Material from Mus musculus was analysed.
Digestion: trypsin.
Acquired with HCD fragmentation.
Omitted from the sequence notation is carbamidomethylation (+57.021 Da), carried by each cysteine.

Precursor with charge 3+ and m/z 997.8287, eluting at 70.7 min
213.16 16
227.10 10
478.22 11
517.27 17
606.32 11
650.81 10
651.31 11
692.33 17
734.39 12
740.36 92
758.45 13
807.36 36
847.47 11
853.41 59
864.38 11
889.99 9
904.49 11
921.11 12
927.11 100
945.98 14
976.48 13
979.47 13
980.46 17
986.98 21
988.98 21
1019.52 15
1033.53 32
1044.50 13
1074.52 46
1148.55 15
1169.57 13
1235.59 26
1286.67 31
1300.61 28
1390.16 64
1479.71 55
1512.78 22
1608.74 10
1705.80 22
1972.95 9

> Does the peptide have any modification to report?
Yes, as follows: deamidation on N18.

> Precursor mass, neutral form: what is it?
2990.464 Da, the result of (m/z minus 1.00728) times 3.

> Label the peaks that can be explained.
213.16 b2+ | 227.10 internal PE | 478.22 y4+ | 517.27 y9++ | 606.32 y5+ | 692.33 internal PSQEHL | 740.36 y13++ | 847.47 y7+ | 853.41 y15++ | 904.49 b8+ | 927.11 y25+++ | 986.98 y18++ | 1019.52 b9+ | 1033.53 y9+ | 1044.50 y19++ | 1148.55 y10+ | 1169.57 y21++ | 1235.59 y11+ | 1286.67 b12+ | 1390.16 y25++ | 1479.71 y13+ | 1512.78 b14+ | 1608.74 y14+ | 1705.80 y15+ | 1972.95 y18+

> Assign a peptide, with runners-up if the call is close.
VIPSQEHLDGPLPEPFSN[+0.9840]GEIQKESSR [99%]